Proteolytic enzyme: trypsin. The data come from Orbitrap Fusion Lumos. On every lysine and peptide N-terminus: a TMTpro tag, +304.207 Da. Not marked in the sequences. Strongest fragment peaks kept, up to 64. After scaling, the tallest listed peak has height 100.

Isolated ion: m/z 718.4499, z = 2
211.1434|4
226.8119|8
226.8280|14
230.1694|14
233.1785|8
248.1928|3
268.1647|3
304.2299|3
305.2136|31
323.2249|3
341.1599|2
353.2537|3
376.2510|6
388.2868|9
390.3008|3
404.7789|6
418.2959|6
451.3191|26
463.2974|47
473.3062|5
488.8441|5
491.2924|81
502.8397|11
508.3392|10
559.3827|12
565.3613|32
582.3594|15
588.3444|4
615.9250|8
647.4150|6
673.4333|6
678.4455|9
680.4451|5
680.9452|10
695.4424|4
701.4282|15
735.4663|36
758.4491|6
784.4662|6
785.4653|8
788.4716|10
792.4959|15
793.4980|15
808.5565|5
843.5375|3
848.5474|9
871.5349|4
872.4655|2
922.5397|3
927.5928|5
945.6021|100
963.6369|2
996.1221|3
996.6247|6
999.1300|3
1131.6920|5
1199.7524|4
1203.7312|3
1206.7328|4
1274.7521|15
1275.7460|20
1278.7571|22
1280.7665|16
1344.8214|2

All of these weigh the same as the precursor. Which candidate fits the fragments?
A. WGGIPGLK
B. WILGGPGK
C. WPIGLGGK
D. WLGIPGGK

Candidate C: WPIGLGGK. Counting the matched b and y ions gives 4 for A, 5 for B, 13 for C and 7 for D.

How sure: 0.99
Peak labels:
211.14	internal-PI
268.16	internal-PIG
305.21	intact tag
451.32	y1
463.30	a1
473.31	y7^2
491.29	b1
508.34	y2
565.36	y3
588.34	b2
673.43	a3
678.45	y4
701.43	b3
735.47	y5
758.45	b4
843.54	a5
848.55	y6
871.53	b5
945.60	y7